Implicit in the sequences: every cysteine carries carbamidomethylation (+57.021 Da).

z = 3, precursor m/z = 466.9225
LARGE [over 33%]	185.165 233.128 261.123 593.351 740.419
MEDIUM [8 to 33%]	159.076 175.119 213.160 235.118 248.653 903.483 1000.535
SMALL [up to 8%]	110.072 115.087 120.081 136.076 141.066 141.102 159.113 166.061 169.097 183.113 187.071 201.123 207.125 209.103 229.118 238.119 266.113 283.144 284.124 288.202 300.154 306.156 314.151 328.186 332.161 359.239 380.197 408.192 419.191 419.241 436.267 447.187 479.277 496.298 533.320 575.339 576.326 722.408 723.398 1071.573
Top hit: VIDAPYFPHALR
Match confidence: 99%
Close rivals: n/a
Molecular formula: C67H99N17O16
Precursor mass error: +0.1 ppm
Intensity explained: 96%
Backbone bonds with an ion: 10 of 11
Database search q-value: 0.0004
Source protein: Ran GTPase-activating protein 1-like (LOC118280961, A0A9R0F2E7)
Location: 534-545
Order taken from the database: V1-I2
Fragment ions: [(110.072, "Imm-H"), (120.081, "Imm-F"), (136.076, "Imm-Y"), (141.102, "int(AP-28)"), (159.076, "int(DA-28)"), (169.097, "int(AP)"), (175.119, "y1"), (185.165, "a2"), (187.071, "int(DA)"), (201.123, "int(ID-28)"), (207.125, "int(PH-28)"), (209.103, "int(HA)"), (213.160, "b2"), (229.118, "int(ID)"), (233.128, "int(PY-28)"), (235.118, "int(PH)"), (248.653, "y4^2"), (261.123, "int(PY)"), (284.124, "int(DAP)"), (288.202, "y2"), (300.154, "int(IDA)"), (306.156, "int(PHA)"), (328.186, "b3"), (332.161, "int(APY)"), (359.239, "y3"), (408.192, "int(PYF)"), (419.241, "int(PHAL)"), (447.187, "int(DAPY)"), (496.298, "y4"), (576.326, "y5-17"), (593.351, "y5"), (723.398, "y6-17"), (740.419, "y6"), (903.483, "y7"), (1000.535, "y8"), (1071.573, "y9")]

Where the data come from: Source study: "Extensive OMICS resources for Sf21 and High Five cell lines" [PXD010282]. Species in the dataset: Spodoptera frugiperda and Trichoplusia ni. Experimental condition: strain: Sf21; material: cells; extract: tryptic peptides, high pH reversed-phase prefractionated; method: MaxQuant Andromeda peak list, HCD FTMS. Proteolysis was carried out with trypsin. Fragment peaks have been charge-reduced to 1+ wherever their charge could be determined.